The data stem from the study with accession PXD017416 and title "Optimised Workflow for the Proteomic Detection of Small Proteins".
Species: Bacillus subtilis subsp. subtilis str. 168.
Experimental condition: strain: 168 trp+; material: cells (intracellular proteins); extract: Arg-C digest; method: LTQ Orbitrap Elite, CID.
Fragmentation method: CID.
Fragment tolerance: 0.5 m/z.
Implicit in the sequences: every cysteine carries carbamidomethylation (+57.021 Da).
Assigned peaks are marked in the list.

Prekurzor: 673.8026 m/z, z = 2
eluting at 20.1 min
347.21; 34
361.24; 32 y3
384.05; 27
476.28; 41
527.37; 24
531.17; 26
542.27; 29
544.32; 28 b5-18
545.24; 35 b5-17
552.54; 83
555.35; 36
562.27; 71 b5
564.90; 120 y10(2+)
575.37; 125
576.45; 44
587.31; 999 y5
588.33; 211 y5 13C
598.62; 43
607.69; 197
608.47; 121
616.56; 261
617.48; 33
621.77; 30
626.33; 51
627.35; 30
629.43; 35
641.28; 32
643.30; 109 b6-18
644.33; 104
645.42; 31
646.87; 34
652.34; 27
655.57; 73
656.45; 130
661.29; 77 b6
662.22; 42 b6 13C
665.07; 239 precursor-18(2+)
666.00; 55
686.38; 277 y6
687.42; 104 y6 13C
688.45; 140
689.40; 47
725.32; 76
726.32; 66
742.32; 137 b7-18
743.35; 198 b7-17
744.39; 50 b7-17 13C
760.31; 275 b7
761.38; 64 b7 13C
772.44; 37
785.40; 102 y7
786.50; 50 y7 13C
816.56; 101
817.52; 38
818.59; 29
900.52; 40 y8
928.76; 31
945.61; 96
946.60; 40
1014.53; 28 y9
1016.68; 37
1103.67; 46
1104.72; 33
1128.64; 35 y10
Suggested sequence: SMNNDVVPEGER
Probability: 99%
Modifications: none
Calculated monoisotopic mass: 1345.5932 Da
Mass error: -1.9 ppm
Matched intensity: 56%
Bond coverage: 7 of 11
Source protein: 3-isopropylmalate dehydratase large subunit (leuC, P80858)
Specificity: one end was not made by the enzyme